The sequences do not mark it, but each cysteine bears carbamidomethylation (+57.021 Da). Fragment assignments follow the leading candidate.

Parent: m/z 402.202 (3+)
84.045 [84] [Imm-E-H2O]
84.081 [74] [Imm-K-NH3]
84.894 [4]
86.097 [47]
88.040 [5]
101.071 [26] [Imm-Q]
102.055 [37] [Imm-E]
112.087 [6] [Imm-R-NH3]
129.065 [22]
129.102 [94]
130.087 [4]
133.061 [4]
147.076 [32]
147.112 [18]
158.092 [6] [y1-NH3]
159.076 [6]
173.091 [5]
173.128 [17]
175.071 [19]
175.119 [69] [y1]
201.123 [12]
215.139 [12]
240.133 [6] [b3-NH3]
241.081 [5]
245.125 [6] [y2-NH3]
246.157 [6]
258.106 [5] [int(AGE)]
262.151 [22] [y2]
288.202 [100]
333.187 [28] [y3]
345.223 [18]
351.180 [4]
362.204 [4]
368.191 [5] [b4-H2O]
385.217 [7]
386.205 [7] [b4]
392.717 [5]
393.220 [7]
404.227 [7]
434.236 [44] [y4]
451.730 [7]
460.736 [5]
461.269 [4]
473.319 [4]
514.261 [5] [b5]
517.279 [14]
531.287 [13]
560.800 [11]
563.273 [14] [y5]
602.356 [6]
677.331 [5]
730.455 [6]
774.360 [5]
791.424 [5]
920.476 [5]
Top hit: KAGEQQETASR
Confidence: secure
Competing matches: n/a
Mods: none; Calculated monoisotopic mass: 1203.5844 Da; Matched intensity: 45%; Cleavages seen: 7 of 10; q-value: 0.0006; Protein: Nuclear mitotic apparatus protein 1 (NUMA1, Q14980); Residues: 925-935; Protein's organism: Homo sapiens

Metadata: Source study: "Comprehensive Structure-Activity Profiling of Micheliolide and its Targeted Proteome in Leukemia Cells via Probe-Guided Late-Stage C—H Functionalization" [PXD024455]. The origin of the sample is Homo sapiens. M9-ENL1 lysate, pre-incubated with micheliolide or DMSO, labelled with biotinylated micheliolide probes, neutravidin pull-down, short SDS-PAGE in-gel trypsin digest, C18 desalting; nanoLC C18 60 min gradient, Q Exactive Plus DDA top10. Enzymatic digestion was performed using trypsin. Spectra were acquired by HCD fragmentation; the instrument was Q Exactive Plus.